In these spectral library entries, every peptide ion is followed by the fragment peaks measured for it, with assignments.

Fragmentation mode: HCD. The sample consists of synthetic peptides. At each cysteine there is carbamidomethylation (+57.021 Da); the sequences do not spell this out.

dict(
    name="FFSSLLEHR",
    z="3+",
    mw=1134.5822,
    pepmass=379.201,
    x=[102.05, 103.05, 110.07, 120.08, 129.07, 147.08, 156.59, 157.11, 158.09, 162.09, 173.13, 173.82, 175.07, 175.12, 199.18, 201.12, 207.11, 217.10, 221.10, 235.11, 249.10, 252.15, 257.04, 267.11, 267.15, 270.15, 277.14, 277.66, 278.13, 286.12, 294.17, 295.15, 301.06, 303.04, 304.13, 312.18, 319.07, 406.18, 423.21, 424.20, 441.22, 537.28, 554.30, 664.16, 667.39, 754.42, 841.46, 842.45, 1079.66],
    I=[1, 2, 6, 100, 2, 3, 1, 1, 3, 1, 5, 1, 2, 15, 2, 2, 3, 3, 1, 1, 3, 3, 2, 2, 6, 3, 1, 1, 1, 1, 1, 5, 2, 1, 2, 18, 1, 1, 2, 1, 9, 1, 12, 1, 3, 3, 4, 1, 1],
    label=["E immonium", "", "H immonium", "F immonium", "", "int(SS-28)", "y2^2", "y1-18", "y1-17", "", "int(SL-28)", "", "int(SS)", "y1", "", "int(SL)", "int(FS-28)", "int(FS-18)", "", "int(FS)", "int(EH-18)", "y6^3", "", "int(EH)", "a2", "", "", "y4^2", "", "", "y2-18", "", "", "", "", "y2", "", "", "y3-18", "y3-17", "y3", "y4-17", "y4", "", "y5", "y6", "y7", "", ""]
)
How sure: high, 99%

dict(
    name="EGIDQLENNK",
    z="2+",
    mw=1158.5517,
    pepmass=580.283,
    x=[129.10, 147.11, 169.06, 187.07, 215.14, 229.12, 234.15, 243.13, 244.09, 254.15, 261.16, 272.16, 282.14, 300.16, 351.17, 357.18, 358.17, 364.19, 373.20, 375.20, 397.17, 413.19, 414.20, 415.18, 419.23, 422.20, 430.71, 459.25, 469.20, 478.74, 486.23, 487.22, 487.25, 504.24, 507.22, 514.76, 523.77, 525.23, 540.80, 543.24, 553.76, 554.25, 562.27, 562.77, 571.30, 571.77, 575.28, 576.34, 584.28, 593.29, 600.30, 617.33, 638.31, 656.33, 713.39, 728.36, 745.38, 767.36, 843.39, 860.41, 917.48, 926.47, 973.50, 1030.52],
    I=[20, 16, 7, 31, 17, 6, 16, 19, 21, 41, 24, 9, 28, 23, 9, 9, 9, 5, 5, 59, 48, 8, 25, 9, 7, 15, 13, 44, 5, 6, 17, 8, 12, 94, 11, 9, 25, 56, 5, 8, 6, 5, 9, 10, 26, 5, 5, 12, 7, 8, 7, 100, 29, 6, 16, 18, 36, 7, 12, 88, 24, 9, 7, 5],
    label=["y1-18", "y1", "b2-18", "b2", "", "int(ID)", "", "", "int(DQ)", "", "y2", "a3", "b3-18", "b3", "", "int(IDQ)", "y3-17", "y6-18^2", "y6^2", "y3", "b4-18", "", "int(GIDQ)", "b4", "", "y7-17^2", "y7^2", "", "", "y8-17^2", "y4-18", "y4-17", "y8^2", "y4", "", "", "", "b5-18", "", "b5", "", "", "", "", "", "p-17^2", "", "", "", "", "y5-17", "y5", "b6-18", "b6", "", "y6-17", "y6", "b7-18", "y7-17", "y7", "", "", "y8", "y9"]
)
How sure: high, 99%

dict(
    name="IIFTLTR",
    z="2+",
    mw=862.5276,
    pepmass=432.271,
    x=[120.08, 158.09, 175.12, 176.11, 199.18, 215.14, 221.13, 227.18, 231.11, 233.16, 249.12, 259.14, 276.17, 336.06, 344.20, 372.22, 389.25, 490.30, 593.34, 619.35, 620.35, 637.37, 750.45],
    I=[6, 2, 8, 1, 57, 2, 2, 12, 2, 2, 3, 5, 3, 1, 3, 3, 7, 18, 3, 7, 5, 100, 15],
    label=["F immonium", "y1-17", "y1", "", "a2", "int(TL)", "int(FT-28)", "b2", "int(FT-18)", "", "int(FT)", "y2-17", "y2", "", "", "y3-17", "y3", "y4", "", "y5-18", "", "y5", "y6"]
)
How sure: high, 99%

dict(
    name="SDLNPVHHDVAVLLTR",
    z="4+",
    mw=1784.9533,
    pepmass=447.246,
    x=[110.07, 143.12, 157.06, 175.07, 175.12, 185.17, 195.13, 199.18, 201.12, 203.07, 228.13, 251.67, 259.14, 276.17, 316.15, 362.85, 371.24, 372.18, 378.69, 389.25, 395.86, 407.20, 412.18, 430.19, 456.74, 457.24, 492.25, 499.23, 499.73, 502.33, 508.23, 512.31, 512.80, 543.77, 548.76, 549.26, 557.77, 579.29, 580.83, 584.28, 584.78, 585.27, 586.28, 593.29, 601.40, 628.82, 642.82, 672.44, 678.89, 685.34, 699.87, 700.32, 708.39, 735.92, 736.41, 756.38, 771.51, 855.44, 870.42, 1015.47, 1023.58, 1185.56, 1186.57, 1668.15],
    I=[4, 3, 9, 7, 12, 4, 4, 5, 4, 12, 9, 9, 4, 39, 9, 4, 4, 4, 3, 90, 2, 4, 2, 7, 4, 2, 6, 4, 4, 77, 38, 3, 3, 22, 3, 6, 42, 6, 7, 3, 7, 4, 8, 100, 18, 10, 23, 7, 17, 6, 2, 3, 4, 3, 4, 11, 2, 3, 3, 3, 3, 4, 5, 2],
    label=["H immonium", "", "", "a2", "y1", "", "y3^2", "", "", "b2", "int(LN)", "y4^2", "y2-17", "y2", "b3", "", "y3-18", "b10^3", "", "y3", "b11^3", "", "b4-18", "b4", "", "", "", "b9-18^2", "b9-18^2 iso1", "y4", "b9^2", "", "", "", "b10-18^2", "b10-17^2", "b10^2", "", "y10^2", "b11-18^2", "", "", "int(PVHHD)", "b11^2", "y5", "", "b12^2", "y6", "y12^2", "int(PVHHDV)", "", "", "", "", "", "", "y7", "", "", "b9", "", "b11", "b11 iso1", ""]
)
How sure: high, 99%

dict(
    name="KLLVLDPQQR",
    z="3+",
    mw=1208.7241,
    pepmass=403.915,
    x=[115.09, 129.10, 175.12, 183.11, 183.15, 185.09, 185.17, 197.16, 201.12, 213.16, 224.18, 226.12, 227.18, 229.12, 242.19, 256.13, 264.65, 286.15, 296.13, 303.18, 304.64, 313.65, 322.16, 326.24, 327.28, 328.19, 337.26, 338.24, 341.26, 354.18, 355.27, 397.91, 409.32, 413.23, 414.21, 426.34, 431.24, 436.33, 437.31, 441.27, 454.34, 468.35, 470.30, 493.25, 511.26, 528.29, 539.43, 567.42, 569.37, 583.38, 597.31, 636.44, 643.32, 653.30, 654.46, 664.44, 682.45, 756.40],
    I=[2, 5, 4, 1, 4, 1, 3, 5, 1, 5, 1, 5, 2, 16, 3, 14, 100, 3, 1, 19, 7, 1, 5, 4, 2, 4, 3, 2, 1, 1, 9, 1, 1, 1, 7, 7, 25, 2, 3, 5, 60, 1, 1, 3, 6, 97, 4, 20, 2, 2, 2, 1, 10, 6, 2, 1, 23, 1],
    label=["", "", "y1", "", "", "", "int(LV-28)", "", "int(LD-28)", "int(LV)", "b2-18", "int(PQ)", "int(LL)", "int(LD)", "b2", "y4-17^2", "y4^2", "y2-17", "", "y2", "", "y5-17^2", "y5^2", "int(LLV)", "a3", "int(VLD)", "b3-18", "b3-17", "", "int(PQQ)", "b3", "p-18^3", "", "y3-18", "y3-17", "a4", "y3", "b4-18", "b4-17", "int(LVLD)", "b4", "", "", "", "y4-17", "y4", "a5", "b5", "", "", "", "", "y5", "", "a6", "b6-18", "b6", "y6"]
)
How sure: high, 99%